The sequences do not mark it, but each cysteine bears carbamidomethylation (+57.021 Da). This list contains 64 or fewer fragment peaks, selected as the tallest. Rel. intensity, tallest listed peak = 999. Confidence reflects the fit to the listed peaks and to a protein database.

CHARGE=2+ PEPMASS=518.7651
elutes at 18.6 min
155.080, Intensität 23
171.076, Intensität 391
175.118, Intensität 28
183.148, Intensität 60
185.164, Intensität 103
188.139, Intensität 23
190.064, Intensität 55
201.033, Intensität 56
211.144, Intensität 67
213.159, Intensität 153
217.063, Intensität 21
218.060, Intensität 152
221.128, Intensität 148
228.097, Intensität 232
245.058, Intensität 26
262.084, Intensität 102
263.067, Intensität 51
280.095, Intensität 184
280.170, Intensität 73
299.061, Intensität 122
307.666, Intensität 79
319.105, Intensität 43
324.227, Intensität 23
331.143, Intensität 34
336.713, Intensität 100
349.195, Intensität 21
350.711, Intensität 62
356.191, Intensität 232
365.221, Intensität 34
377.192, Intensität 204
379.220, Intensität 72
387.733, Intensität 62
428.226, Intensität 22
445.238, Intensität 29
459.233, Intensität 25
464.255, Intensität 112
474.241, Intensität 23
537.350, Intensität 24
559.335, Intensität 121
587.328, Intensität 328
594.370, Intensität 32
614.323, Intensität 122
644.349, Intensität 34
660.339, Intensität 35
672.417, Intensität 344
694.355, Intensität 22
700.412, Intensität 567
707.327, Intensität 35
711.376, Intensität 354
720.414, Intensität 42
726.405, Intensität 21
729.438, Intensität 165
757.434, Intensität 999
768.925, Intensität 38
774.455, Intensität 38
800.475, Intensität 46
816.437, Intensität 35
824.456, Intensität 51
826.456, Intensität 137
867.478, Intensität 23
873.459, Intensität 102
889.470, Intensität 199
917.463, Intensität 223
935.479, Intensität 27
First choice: YGRPLLGCT (99%)
Molecular formula: C45H73N13O13S; Precursor error: -1.4 ppm; Intensity explained: 58%; Bond coverage: 8 of 8; Observed mass: 1035.516 Da; Cleavage: one end was not made by the enzyme; Stretches of unproven order: none
Assignments: 183.15 is internal-PL-CO, 190.06 is internal-GC-CO, 211.14 is internal-PL, 218.06 is internal-GC, 262.08 is y2-H2O+, 280.10 is y2+, 319.11 is y3-H2O+, 324.23 is internal-PLL, 331.14 is internal-LGC, 349.20 is a3+, 350.71 is b6++, 377.19 is b3+, 379.22 is b7++, 428.23 is y8-H2O++, 459.23 is b8++, 474.24 is b4+, 559.34 is a5+, 587.33 is b5+, 660.34 is y6+, 672.42 is a6+, 700.41 is b6+, 729.44 is a7+, 757.43 is b7+, 816.44 is y7+, 873.46 is y8+, 889.47 is a8+, 917.46 is b8+

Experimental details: The analysed material came from Nicotiana benthamiana. Sample details: material: leaf; treatment: vehicle (DMSO). Peptides were generated by digestion with trypsin. Spectra were acquired by HCD fragmentation; the instrument was Q Exactive.